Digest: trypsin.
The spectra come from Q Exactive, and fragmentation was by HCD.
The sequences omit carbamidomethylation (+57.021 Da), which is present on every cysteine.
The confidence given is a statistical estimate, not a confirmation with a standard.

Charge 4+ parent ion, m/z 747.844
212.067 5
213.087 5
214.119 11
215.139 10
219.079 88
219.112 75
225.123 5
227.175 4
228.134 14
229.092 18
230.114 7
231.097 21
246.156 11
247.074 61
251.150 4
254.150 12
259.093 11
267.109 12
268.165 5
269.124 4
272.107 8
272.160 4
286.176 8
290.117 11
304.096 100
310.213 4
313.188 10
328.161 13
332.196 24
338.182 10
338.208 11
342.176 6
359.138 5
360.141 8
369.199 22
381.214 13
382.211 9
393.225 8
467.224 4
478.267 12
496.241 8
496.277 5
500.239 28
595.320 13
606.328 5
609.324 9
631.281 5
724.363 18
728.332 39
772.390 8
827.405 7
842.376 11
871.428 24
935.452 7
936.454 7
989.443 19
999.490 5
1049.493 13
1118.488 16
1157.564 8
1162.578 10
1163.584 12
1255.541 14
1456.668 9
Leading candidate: DMGMTTEELNNVVVSLHEFNPMMGHR, 90%
Mods: none
Calculated monoisotopic mass: 2987.3398 Da
Measured neutral mass: 2987.347 Da
Residues whose order the peaks leave open: D1-M2, M4-V12, V13-L16, G24-R26
What each peak is:
213.087  int(TE-H2O)
214.119  int(NV)
219.079  a2
228.134  int(LN)
229.092  int(NN)
231.097  int(TE)
247.074  b2
251.150  int(LH)
259.093  int(EE)
267.109  int(HE)
268.165  int(VVS-H2O)
272.107  int(GMT-H2O)
286.176  int(VVS)
290.117  int(GMT)
304.096  b3
313.188  int(NVV)
328.161  int(NNV)
338.182  int(SLH)
342.176  int(LNN)
360.141  int(TEE)
369.199  y3
467.224  int(SLHE)
500.239  y4
631.281  y5
728.332  y6
827.405  y14++
842.376  y7
989.443  y8
1118.488  y9
1255.541  y10